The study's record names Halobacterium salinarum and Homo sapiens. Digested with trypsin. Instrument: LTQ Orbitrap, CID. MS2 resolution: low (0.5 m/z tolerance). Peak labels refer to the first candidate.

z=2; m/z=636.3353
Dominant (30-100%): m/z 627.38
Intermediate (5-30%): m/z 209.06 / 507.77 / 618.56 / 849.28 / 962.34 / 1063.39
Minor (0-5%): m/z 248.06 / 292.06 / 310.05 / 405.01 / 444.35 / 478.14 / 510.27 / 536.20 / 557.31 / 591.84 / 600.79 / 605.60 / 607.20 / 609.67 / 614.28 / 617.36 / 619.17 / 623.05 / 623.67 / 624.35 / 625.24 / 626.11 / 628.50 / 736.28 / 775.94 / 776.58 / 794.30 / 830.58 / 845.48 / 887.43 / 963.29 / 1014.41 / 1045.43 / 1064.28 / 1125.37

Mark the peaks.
{"478.14": "y4", "736.28": "y6", "849.28": "y7", "962.34": "y8", "1063.39": "y9", "209.06": "b2", "536.20": "b5", "794.30": "b7", "1125.37": "b10", "1045.43": "y9-H2O", "292.06": "b3-H2O", "627.38": "precursor-H2O(2+)", "963.29": "y8 M+1", "1064.28": "y9 M+1"}

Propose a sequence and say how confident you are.
AHTIIEESMLK 0.99

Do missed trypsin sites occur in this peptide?
The peptide contains none.

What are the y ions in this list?
y4, y6, y7, y8 and y9.

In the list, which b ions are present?
b2, b5, b7 and b10.